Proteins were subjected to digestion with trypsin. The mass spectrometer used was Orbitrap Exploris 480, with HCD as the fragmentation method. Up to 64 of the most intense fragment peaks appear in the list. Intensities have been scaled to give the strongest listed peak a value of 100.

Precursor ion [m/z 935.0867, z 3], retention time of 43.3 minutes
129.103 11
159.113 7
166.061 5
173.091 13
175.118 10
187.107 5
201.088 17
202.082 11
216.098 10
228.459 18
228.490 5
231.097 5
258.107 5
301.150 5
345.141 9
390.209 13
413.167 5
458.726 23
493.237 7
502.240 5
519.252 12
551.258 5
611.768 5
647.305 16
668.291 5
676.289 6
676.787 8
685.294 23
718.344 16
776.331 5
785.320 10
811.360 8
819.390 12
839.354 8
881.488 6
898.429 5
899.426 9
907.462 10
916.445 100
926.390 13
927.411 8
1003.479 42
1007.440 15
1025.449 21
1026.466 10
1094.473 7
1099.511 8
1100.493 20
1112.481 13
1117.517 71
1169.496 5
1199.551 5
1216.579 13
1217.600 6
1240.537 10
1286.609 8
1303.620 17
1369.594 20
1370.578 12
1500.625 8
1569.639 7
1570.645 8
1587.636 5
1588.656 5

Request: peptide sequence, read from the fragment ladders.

Charge 3+ and m/z 935.0867 put the neutral mass of the precursor at 2802.238 Da.

y ladder as read from the C-terminus, with water plus a proton (19.018) as the base:
y1 175.118: +156.100 = R
y3 390.209: +215.091 = a gap that fits N + T, or Q + S (order open)
y4 519.252: +129.043 = E
y5 647.305: +128.053 = Q
y6 718.344: +71.039 = A
y7 819.390: +101.046 = T
y8 916.445: +97.055 = P
y9 1003.479: +87.034 = S
y10 1117.517: +114.038 = N
y11 1216.579: +99.062 = V
y12 1303.620: +87.041 = S
From the last y ion to the intact peptide (MH+): 1499.63 = an open gap

For the b series, read from the N-terminus and start from a proton (1.007):
b2 201.088: +200.081 = a gap that fits A + E, or C + P (order open)
b(n) 839.354: +638.266 = an open gap
b(n) 926.390: +87.036 = S
b(n) 1025.449: +99.059 = V
b(n) 1112.481: +87.032 = S
b(n) 1240.537: +128.056 = Q
b(n) 1369.594: +129.057 = E
b(n) 1500.625: +131.031 = M

So far the sequence reads <gap 200.081><gap 638.266>SVSQEMSVNSPTAQE<gap 215.091>R, with masses in place of the unread parts.

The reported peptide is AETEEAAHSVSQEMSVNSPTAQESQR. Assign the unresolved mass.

The gap of 200.081 is AE, calculated 200.080.
The gap of 638.266 is TEEAAH, calculated 638.266.
The gap of 215.091 is SQ, calculated 215.091.
Total: 2802.236 Da calculated, 2802.238 Da from the precursor.

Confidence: almost certain, 99%
Matched peaks: 175.118 is y1 | 390.209 is y3 | 519.252 is y4 | 647.305 is y5 | 718.344 is y6 | 819.390 is y7 | 916.445 is y8 | 458.726 is y8++ | 1003.479 is y9 | 502.240 is y9++ | 1117.517 is y10 | 1216.579 is y11 | 1303.620 is y12 | 201.088 is b2 | 839.354 is b8 | 926.390 is b9 | 1025.449 is b10 | 1112.481 is b11 | 1240.537 is b12 | 1369.594 is b13 | 685.294 is b13++ | 1500.625 is b14 | 1587.636 is b15 | 898.429 is y8-H2O | 899.426 is y8-NH3 | 493.237 is y9-H2O++ | 1099.511 is y10-H2O | 1100.493 is y10-NH3 | 1199.551 is y11-NH3 | 1286.609 is y12-NH3 | 413.167 is b4-H2O | 1007.440 is b10-H2O | 1094.473 is b11-H2O | 611.768 is b12-H2O++ | 676.289 is b13-H2O++ | 676.787 is b13-NH3++ | 1569.639 is b15-H2O | 1570.645 is b15-NH3 | 785.320 is b15-H2O++ | 173.091 is a2 | 811.360 is a8 | 159.113 is int. SV-CO | 187.107 is int. SV | 202.082 is int. NS | 216.098 is int. SQ | 231.097 is int. ET | 258.107 is int. QE | 301.150 is int. SVN | 345.141 is int. SQE